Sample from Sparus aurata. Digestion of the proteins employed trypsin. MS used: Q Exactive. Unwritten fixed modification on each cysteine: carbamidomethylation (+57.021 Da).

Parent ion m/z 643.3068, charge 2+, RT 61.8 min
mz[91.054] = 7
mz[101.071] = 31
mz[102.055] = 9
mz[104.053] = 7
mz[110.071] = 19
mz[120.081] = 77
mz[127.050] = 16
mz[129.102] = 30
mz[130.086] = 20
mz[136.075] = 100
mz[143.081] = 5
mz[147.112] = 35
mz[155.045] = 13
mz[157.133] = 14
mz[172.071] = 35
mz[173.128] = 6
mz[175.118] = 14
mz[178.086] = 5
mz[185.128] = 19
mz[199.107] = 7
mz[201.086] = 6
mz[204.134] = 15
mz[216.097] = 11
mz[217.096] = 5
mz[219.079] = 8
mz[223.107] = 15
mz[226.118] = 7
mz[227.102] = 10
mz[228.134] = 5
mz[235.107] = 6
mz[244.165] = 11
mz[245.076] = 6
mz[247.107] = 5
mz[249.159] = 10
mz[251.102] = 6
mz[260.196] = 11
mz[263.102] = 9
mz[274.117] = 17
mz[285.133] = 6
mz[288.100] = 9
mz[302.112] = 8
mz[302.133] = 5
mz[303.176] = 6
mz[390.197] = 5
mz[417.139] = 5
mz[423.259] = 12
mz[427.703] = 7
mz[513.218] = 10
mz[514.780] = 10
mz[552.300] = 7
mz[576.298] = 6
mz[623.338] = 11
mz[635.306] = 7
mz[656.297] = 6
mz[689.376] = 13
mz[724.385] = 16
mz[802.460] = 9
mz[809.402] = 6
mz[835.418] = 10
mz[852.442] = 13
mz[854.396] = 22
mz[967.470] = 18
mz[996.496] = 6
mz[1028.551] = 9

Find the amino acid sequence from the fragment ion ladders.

Converting the precursor at m/z 643.3068 (2+) to neutral mass gives 1284.599 Da.

The y series goes from the C-terminus, and its starting value is water plus a proton (19.018):
y1 147.112: +128.094 = K
y2 260.196: +113.084 = L/I
y3 423.259: +163.063 = Y
y4 552.300: +129.041 = E
y5 623.338: +71.038 = A
y6 724.385: +101.047 = T
y7 852.442: +128.057 = Q
y8 967.470: +115.028 = D
Mass difference, last y ion to MH+: 318.14 = an unread stretch

Combined: [318.14 Da]DQTAEYLK. These steps give only the mass of each gap. Any L could be I.

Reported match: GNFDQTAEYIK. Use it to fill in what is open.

The gap of 318.14 is GNF, calculated 318.133.
Its calculated mass is 1284.599 Da, and the precursor gives 1284.599.

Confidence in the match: high, 99%
Marked peaks: 101.071 = immonium Q | 102.055 = immonium E | 120.081 = immonium F | 129.102 = y1-H2O | 130.086 = y1-NH3 | 136.075 = immonium Y | 147.112 = y1 | 155.045 = b2-NH3 | 172.071 = b2 | 201.086 = internal AE | 235.107 = internal FD-CO | 260.196 = y2 | 263.102 = internal FD | 302.112 = b3-NH3 | 302.133 = internal TAE | 417.139 = b4-NH3 | 423.259 = y3 | 552.300 = y4 | 623.338 = y5 | 724.385 = y6 | 835.418 = y7-NH3 | 852.442 = y7 | 967.470 = y8